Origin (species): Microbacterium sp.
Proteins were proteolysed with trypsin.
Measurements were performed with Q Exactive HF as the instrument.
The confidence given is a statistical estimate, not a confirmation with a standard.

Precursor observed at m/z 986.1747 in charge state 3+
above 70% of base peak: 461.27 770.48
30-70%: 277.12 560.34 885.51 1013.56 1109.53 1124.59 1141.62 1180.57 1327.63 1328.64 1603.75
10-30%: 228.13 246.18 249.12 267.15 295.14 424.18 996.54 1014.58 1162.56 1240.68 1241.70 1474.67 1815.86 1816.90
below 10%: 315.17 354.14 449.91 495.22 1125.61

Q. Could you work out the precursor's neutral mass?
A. 2955.502 Da, the result of (m/z minus 1.00728) times 3.

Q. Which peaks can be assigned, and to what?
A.
ion	m/z
y2 +VK	246.18
y4 +SQ	461.27
y5 +V	560.34
y7 +PI	770.48
y8 +D	885.51
y9 +Q	1013.56
y10 +Q	1141.62
y11 +V	1240.68
b2 +EF	277.12
b9	1109.53
b10 +A	1180.57
b11 +F	1327.63
b13 +FE	1603.75
y9-17	996.54
y10-17	1124.59
b10-18	1162.56
a2	249.12
internal VQ	228.13
internal FF-28	267.15
internal FF	295.14
internal FFE	424.18
internal AFFE	495.22
b11 iso1	1328.64

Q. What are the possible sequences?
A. EFYDVDRLAAFFELVQQDPIVSQVK
Certainty: very high, 99%

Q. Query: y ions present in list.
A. y2, y4, y5, y7, y8, y9, y10 and y11.

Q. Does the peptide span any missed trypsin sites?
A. 1 (after R7).

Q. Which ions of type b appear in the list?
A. b2, b9, b10, b11 and b13.